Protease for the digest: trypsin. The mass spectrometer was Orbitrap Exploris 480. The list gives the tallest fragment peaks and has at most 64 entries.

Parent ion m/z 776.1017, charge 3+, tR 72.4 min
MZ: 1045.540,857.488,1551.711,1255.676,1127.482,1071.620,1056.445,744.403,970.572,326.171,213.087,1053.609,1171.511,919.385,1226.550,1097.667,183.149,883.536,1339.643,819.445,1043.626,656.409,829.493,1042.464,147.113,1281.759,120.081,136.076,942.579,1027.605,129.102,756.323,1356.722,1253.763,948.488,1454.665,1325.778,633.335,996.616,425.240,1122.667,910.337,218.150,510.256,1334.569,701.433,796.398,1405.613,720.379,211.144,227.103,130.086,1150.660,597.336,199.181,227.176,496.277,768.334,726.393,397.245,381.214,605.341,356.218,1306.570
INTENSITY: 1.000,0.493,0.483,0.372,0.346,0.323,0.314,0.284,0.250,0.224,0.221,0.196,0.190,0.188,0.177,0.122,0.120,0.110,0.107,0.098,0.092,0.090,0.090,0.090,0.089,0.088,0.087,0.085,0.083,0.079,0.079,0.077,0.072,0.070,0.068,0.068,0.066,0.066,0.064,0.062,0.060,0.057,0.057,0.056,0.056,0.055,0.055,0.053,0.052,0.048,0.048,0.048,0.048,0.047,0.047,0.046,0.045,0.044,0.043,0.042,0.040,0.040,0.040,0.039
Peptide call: ERPITFLLTPLPEVEETTIK - very high, 99%
Explained intensity: 54%
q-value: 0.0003
Order not shown by the fragments: E1-T5, P10-L11, E15-I19
Annotated peaks: {"F immonium": 120.081, "y_1-H2O": 129.102, "y_1-NH3": 130.086, "y_1": 147.113, "internal-PI-CO": 183.149, "internal-PI": 211.144, "internal-PE": 227.103, "internal-PEV": 326.171, "b_5": 597.336, "y_6": 720.379, "b_6-H2O": 726.393, "b_6": 744.403, "y_7": 819.445, "a_7": 829.493, "b_7": 857.488, "a_8": 942.579, "y_8": 948.488, "b_8": 970.572, "a_9": 1043.626, "y_9": 1045.540, "b_9-H2O": 1053.609, "b_9": 1071.620, "b_10-H2O": 1150.660, "a_11": 1253.763, "y_11": 1255.676, "b_11": 1281.759, "y_12": 1356.722}
Another precursor seems to contribute: IIEVTINLPGTIIR (2+, m/z 776.48): b_2 227.176, b_3 356.218, y_6 656.409, y_8 883.536, y_9 996.616, y_10 1097.667, y_12 1325.778